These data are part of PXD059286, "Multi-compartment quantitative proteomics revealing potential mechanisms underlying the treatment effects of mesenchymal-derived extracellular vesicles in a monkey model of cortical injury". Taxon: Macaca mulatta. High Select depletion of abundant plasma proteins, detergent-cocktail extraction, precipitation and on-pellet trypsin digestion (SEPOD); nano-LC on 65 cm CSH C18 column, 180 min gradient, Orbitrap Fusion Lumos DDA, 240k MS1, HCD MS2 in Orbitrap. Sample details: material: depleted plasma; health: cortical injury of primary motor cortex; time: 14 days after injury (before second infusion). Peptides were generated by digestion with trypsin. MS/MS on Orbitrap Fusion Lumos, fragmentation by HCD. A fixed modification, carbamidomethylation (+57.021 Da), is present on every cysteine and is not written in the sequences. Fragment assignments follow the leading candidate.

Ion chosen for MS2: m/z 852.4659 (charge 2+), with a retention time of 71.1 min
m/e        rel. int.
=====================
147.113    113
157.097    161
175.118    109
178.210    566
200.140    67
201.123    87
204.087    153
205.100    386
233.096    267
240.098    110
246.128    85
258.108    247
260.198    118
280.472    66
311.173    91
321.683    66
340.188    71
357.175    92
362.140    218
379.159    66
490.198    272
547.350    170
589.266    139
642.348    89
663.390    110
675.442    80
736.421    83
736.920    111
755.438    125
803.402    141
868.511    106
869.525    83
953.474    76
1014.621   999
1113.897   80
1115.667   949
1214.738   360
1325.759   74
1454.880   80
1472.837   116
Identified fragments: y1 +K = 147.113, y2 +L = 260.198, y5 +SSI = 547.350, y6 +K = 675.442, y9 +PEL = 1014.621, y10 +T = 1115.667, y11 +V = 1214.738, y13(2+) +EQ = 736.421, b2 +TM = 233.096, b3 +E = 362.140, b4 +Q = 490.198, b5 +V = 589.266, y12-NH3 = 1325.759, y12-NH3(2+) = 663.390, a2 = 205.100, VT internal = 201.123, EQ-H2O internal = 240.098, EQ internal = 258.108, PEL internal = 340.188, EQV internal = 357.175, PELKSS internal = 642.348, y13(2+) isotope = 736.920
Call: TMEQVTPELKSSILK [very high]
PTMs: none; Elemental formula: C74H130N18O25S; Matched intensity: 70%; Backbone bonds with an ion: 9 of 14; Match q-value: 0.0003; Measured neutral mass: 1702.917 Da; Specificity: one end was not made by the enzyme; Residues whose order the peaks leave open: T1-M2, P7-L9, S11-I13